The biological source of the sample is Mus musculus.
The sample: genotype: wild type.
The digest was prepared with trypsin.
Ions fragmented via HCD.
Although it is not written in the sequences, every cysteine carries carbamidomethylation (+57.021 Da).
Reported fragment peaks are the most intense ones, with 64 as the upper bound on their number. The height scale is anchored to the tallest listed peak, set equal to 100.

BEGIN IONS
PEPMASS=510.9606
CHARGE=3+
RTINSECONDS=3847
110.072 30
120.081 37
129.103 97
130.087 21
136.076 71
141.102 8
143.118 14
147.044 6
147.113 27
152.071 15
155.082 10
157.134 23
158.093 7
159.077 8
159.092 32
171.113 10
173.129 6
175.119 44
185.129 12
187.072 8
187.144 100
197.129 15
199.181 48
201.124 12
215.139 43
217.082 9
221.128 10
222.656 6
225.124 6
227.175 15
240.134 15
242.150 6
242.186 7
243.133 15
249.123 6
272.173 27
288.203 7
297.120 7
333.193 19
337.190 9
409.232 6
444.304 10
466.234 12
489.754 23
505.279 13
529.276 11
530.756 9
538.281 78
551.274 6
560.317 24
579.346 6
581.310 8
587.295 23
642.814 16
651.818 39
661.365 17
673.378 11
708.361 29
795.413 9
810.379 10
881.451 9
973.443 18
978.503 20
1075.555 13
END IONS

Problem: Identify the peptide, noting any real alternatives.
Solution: TLLKPPGYTGNLTR
Reliability: near certain

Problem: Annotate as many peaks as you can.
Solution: 175.119 (y(1)), 560.317 (y(5)), 661.365 (y(6)), 881.451 (y(8)), 978.503 (y(9)), 489.754 (y(9)^2), 1075.555 (y(10)), 538.281 (y(10)^2), 215.139 (b(2)), 158.093 (y(1)-NH3), 529.276 (y(10)-H2O^2), 197.129 (b(2)-H2O), 187.144 (a(2)), 136.076 (immonium Y)

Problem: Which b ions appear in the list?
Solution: b2.

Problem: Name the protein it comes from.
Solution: G2 and S phase-expressed protein 1 (Gtse1, Q8R080), residues 295 to 308.